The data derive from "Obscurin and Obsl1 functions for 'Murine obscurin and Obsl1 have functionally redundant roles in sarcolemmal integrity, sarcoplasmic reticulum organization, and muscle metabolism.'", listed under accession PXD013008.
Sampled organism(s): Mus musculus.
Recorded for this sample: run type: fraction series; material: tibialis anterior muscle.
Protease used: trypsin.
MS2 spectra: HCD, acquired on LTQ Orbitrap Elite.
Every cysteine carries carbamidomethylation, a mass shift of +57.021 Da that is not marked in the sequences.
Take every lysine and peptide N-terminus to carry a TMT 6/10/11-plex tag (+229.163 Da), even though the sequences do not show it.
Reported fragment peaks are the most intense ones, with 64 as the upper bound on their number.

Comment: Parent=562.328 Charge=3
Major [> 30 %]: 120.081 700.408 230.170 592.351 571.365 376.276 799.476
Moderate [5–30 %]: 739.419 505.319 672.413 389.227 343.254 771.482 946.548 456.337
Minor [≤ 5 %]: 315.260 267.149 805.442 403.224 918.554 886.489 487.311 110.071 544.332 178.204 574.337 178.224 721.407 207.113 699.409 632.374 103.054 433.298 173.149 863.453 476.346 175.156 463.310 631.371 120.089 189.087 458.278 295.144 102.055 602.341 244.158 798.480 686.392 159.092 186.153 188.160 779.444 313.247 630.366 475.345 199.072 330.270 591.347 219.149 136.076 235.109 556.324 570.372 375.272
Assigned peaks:
Imm-E 102.055
Imm-F 120.081
internal-FS-CO 207.113
cleaved tag 230.170
internal-FS 235.109
y2-H2O++ 244.158
internal-FF-CO 267.149
internal-FF 295.144
a1 315.260
b1 343.254
y1 376.276
b2 456.337
y2-H2O 487.311
y2 505.319
prec-H2O+++ 556.324
b3 571.365
y3-H2O 574.337
y3 592.351
a4 672.413
b4 700.408
y4-H2O 721.407
y4 739.419
a5 771.482
b5 799.476
y5 886.489
a6 918.554
b6 946.548
Assignment: LLDEVFFSEK
How sure: 0.90
Backbone bonds with an ion: 9 of 9
Precursor neutral mass: 1683.962 Da
Order taken from the database: none